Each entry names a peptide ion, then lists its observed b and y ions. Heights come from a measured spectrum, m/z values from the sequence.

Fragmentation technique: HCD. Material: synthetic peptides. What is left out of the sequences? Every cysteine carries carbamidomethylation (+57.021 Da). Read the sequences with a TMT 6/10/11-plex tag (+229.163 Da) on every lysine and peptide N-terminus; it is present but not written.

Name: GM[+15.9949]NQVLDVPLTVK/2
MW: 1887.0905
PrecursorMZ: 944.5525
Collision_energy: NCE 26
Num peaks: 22
287.192 3 b1
376.276 63 y1
434.227 5 b2
475.344 19 y2
548.270 5 b3
576.392 22 y3
676.329 13 b4
689.476 3 y4
775.397 24 b5
786.529 100 y5
885.597 98 y6
888.481 20 b6
1000.624 22 y7
1003.508 85 b7
1102.576 59 b8
1113.708 25 y8
1199.629 2 b9
1212.776 9 y9
1312.713 9 b10
1340.835 3 y10
1454.878 2 y11
1512.829 11 b12

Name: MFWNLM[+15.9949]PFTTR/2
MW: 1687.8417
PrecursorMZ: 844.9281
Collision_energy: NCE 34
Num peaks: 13
175.119 90 y1
276.167 20 y2
361.211 90 b1
377.214 50 y3
508.279 60 b2
524.283 20 y4
621.336 100 y5
694.358 30 b3
808.401 40 b4
921.485 50 b5
1068.521 40 b6
1165.574 30 b7
1312.642 30 b8

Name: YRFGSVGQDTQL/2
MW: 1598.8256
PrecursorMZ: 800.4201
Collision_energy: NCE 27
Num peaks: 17
260.160 4 y2
361.208 4 y3
393.234 2 b1
476.235 1 y4
498.777 1 b7++
549.335 3 b2
562.806 4 b8++
620.320 100 b9++
661.315 3 y6
670.843 15 b10++
734.873 61 b11++
840.457 1 b5
939.525 3 b6
996.546 2 b7
1124.605 2 b8
1239.632 4 b9
1340.680 3 b10

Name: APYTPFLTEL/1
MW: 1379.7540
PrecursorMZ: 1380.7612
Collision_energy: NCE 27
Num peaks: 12
301.207 34 b1
398.260 3 b2
475.276 2 y4
561.323 20 b3
662.371 100 b4
719.397 35 y6
820.445 10 y7
906.492 18 b6
1019.576 29 b7
1080.561 35 y9
1120.624 15 b8
1249.667 18 b9

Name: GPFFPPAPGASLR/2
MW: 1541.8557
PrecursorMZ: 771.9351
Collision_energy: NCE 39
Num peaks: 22
175.119 38 y1
287.192 57 b1
288.203 7 y2
300.677 2 y6++
375.235 4 y3
384.244 7 b2
384.722 1 y8++
433.248 12 y9++
446.272 3 y4
531.313 66 b3
600.346 25 y6
671.383 6 y7
678.381 90 b4
768.436 27 y8
775.434 6 b5
865.489 100 y9
943.524 14 b7
1012.557 11 y10
1159.626 3 y11
1255.667 1 b11
1256.679 12 y12
1368.751 4 b12

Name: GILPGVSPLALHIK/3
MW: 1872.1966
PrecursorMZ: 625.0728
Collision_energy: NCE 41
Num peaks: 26
287.192 9 b1
313.713 33 y3++
370.255 5 y4++
376.276 86 y1
400.276 42 b2
405.774 4 y5++
462.316 1 y6++
489.360 87 y2
510.842 4 y7++
513.360 100 b3
554.358 2 y8++
610.413 3 b4
626.419 55 y3
667.434 55 b5
680.929 2 y11++
739.503 23 y4
766.502 29 b6
810.540 13 y5
853.534 42 b7
923.624 4 y6
1020.677 6 y7
1063.671 5 b9
1107.709 2 y8
1134.708 7 b10
1247.792 3 b11
1360.851 1 y11

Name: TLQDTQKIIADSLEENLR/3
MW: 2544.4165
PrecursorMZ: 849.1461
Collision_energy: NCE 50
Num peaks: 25
175.119 100 y1
266.148 1 y4++
288.203 21 y2
331.218 92 b1
402.246 37 y3
444.302 46 b2
531.289 30 y4
572.361 28 b3
637.379 30 b7++
660.331 7 y5
687.387 78 b4
693.922 12 b8++
773.415 6 y6
785.982 2 b10++
788.435 19 b5
815.472 4 y12++
860.447 63 y7
887.012 1 b12++
916.494 22 b6
943.554 6 b13++
975.474 6 y8
1046.511 8 y9
1072.596 2 b15++
1159.595 8 y10
1272.679 4 y11

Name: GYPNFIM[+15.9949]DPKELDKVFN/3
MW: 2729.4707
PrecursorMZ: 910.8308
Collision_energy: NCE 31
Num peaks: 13
287.192 2 b1
450.255 11 b2
661.351 2 b4
736.456 7 y4
774.464 100 y9++
808.419 3 b5
831.977 2 y10++
851.482 2 y5
905.495 24 y11++
921.503 2 b6
998.018 3 b13++
1141.119 2 y15++
1183.566 12 b8

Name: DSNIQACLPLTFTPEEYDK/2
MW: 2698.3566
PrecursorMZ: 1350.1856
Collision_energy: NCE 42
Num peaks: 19
345.197 33 b1
376.276 81 y1
432.229 26 b2
491.303 15 y2
546.272 100 b3
654.366 15 y3
659.356 44 b4
783.409 9 y4
787.415 56 b5
841.448 3 y12++
858.452 28 b6
912.451 3 y5
1009.504 28 y6
1018.482 25 b7
1110.552 5 y7
1131.567 7 b8
1257.620 2 y8
1358.668 1 y9
1568.805 2 y11

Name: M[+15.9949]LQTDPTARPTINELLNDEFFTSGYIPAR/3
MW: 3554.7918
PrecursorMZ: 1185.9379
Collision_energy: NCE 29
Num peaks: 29
175.119 7 y1
343.209 10 y3
377.206 6 b1
490.290 3 b2
618.348 3 b3
630.334 4 b9++
676.378 3 y6
719.396 1 b4
763.410 3 y7
834.423 47 b5
864.457 6 y8
907.469 4 b14++
964.011 1 b15++
1011.526 4 y9
1020.553 4 b16++
1135.088 7 b18++
1158.594 15 y10
1199.610 3 b19++
1262.645 3 y22++
1273.144 3 b20++
1287.637 22 y11
1346.678 1 b21++
1361.695 100 y24++
1402.664 3 y12
1419.209 3 y25++
1516.707 6 y13
1590.304 4 y28++
1629.791 3 y14
1742.875 3 y15